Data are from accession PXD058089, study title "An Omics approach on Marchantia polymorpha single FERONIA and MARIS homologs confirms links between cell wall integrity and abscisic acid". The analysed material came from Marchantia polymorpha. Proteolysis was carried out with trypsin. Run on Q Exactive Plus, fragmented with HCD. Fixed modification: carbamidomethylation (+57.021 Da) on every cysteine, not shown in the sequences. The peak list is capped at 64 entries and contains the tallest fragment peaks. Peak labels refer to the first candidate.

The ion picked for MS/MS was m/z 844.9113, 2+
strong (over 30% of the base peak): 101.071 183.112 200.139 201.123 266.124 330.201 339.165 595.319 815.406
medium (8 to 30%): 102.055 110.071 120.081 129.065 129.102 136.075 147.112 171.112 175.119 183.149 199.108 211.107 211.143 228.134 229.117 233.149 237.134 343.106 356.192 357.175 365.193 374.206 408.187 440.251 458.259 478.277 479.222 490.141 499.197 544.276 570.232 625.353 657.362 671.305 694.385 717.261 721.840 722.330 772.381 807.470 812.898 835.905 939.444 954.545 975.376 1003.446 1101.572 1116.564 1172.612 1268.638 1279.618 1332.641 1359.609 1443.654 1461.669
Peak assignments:
233.149 y_2 +TL
330.201 y_3 +P
458.259 y_4 +Q
595.319 y_5 +H
694.385 y_6 +V
807.470 y_7 +I
954.545 y_8 +F
1101.572 y_9 +M[Oxidation]
1172.612 y_10 +A
1332.641 y_11 +C
229.117 b_2 +Q[Deamidated]V
357.175 b_3 +Q
1359.609 b_11
440.251 y_4-H2O
1268.638 y_11-CH4SO
721.840 y_12-H2O++
211.107 b_2-H2O
339.165 b_3-H2O
499.197 b_4-H2O
570.232 b_5-H2O
717.261 b_6-H2O
671.305 b_11-H2O++
102.055 a_1
201.123 a_2
835.905 parent-H2O++
171.112 PT-CO internal
199.108 PT internal
200.139 VQ-CO internal
228.134 VQ internal
237.134 VH internal
266.124 HQ internal
365.193 VHQ internal
478.277 IVHQ internal
101.071 imm. Q
110.071 imm. H
120.081 imm. F
Top candidate: Q[Deamidated]VQCAM[Oxidation]FIVHQPTL, probability 0.95; alternatively QVQ[Deamidated]CAM[Oxidation]FIVHQPTL, probability 0.05
The doubt is over which residue is modified.
Mods: deamidation on Q1 and oxidation on M6
Chemical formula: C74H117N19O22S2
Precursor mass error: +1.1 ppm
Bond coverage: 11 of 13
Protein match: Ribulose bisphosphate carboxylase small subunit, chloroplastic (RBCS, A0A176W791)
Protein positions: 168-181
Protein's organism: Marchantia polymorpha
Observed mass: 1687.808 Da
Residues the ladder does not order: Q1-V2, T13-L14